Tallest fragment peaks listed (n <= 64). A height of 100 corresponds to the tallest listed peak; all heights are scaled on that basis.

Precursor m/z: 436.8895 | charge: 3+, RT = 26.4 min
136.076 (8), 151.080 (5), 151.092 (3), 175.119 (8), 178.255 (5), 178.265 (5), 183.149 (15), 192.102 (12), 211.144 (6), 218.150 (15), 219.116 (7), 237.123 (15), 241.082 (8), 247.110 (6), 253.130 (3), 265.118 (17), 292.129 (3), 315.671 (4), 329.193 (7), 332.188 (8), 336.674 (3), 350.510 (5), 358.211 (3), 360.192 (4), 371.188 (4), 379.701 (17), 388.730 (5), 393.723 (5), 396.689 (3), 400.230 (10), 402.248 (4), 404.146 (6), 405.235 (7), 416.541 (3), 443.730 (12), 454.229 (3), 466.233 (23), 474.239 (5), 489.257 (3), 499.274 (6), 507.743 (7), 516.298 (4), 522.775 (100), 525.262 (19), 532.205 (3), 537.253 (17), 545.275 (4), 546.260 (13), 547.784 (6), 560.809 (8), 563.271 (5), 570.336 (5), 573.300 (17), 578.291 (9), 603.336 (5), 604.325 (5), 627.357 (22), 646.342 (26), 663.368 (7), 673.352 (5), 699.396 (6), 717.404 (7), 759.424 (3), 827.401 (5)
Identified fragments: [(218.15, "y2 +AK"), (466.23, "y9++"), (522.78, "y10++ +I"), (573.30, "y11++ +T"), (265.12, "b2 +YT"), (546.26, "b10++"), (247.11, "b2-H2O"), (360.19, "b3-H2O"), (537.25, "b10-H2O++"), (237.12, "a2"), (136.08, "imm. Y")]
Peptide call: YTIGRDAQADAK [high, 90%]
Modified residues: none
Calculated mass: 1307.6470 Da
Precursor mass error: -0.2 ppm
Explained intensity: 39%
Bonds covered: 4 of 11
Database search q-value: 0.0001
Protein: BTB/POZ domain-containing protein KCTD12 (KCTD12, Q96CX2)
Position in protein: 218-229
Taxon: Homo sapiens
Neutral mass: 1307.647 Da
Residues the ladder does not order: G4-D10, A11-K12

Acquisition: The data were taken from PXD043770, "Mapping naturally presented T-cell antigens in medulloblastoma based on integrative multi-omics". Sample species: Homo sapiens. The sample: material: brain tumor tissue; clinical group: medulloblastoma; extract: HLA class I immunoprecipitation (W6/32). Undigested sample; no protease applied. Fragmentation by CID; spectra measured on Orbitrap Fusion Lumos.